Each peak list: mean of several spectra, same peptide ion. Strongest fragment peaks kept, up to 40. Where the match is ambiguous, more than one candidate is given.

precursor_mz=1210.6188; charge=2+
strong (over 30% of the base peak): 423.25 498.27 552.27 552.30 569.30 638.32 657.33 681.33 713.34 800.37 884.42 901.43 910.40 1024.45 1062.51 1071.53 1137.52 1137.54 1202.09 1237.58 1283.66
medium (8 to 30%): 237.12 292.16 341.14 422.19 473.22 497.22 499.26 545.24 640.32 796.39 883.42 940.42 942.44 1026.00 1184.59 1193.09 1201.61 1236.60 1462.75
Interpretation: ANIAQASGSTGLLVINDNEELYK - 99%
Mods: none
Share of listed intensity explained: 72%
Bonds covered: 15 of 22
Order not fixed by the main ion series: A1-A4, S7-G8, D17-N18, L21-K23
Explained peaks: 423.25 [y3]; 552.30 [y4]; 681.33 [y5]; 910.40 [y7]; 1024.45 [y8]; 1137.54 [y9]; 1236.60 [y10]; 1462.75 [y12]; 1026.00 [y19(2+)]; 498.27 [b5]; 569.30 [b6]; 713.34 [b8]; 800.37 [b9]; 901.43 [b10]; 1071.53 [b12]; 1184.59 [b13]; 1283.66 [b14]; 552.27 [b6-NH3]; 638.32 [b7-H2O]; 883.42 [b10-H2O]; 884.42 [b10-NH3]; 940.42 [b11-H2O]; 1201.61 [precursor-H2O(2+)]; 1202.09 [precursor-NH3(2+)]

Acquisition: Material from Zea mays was analysed. Fragmentation = CID.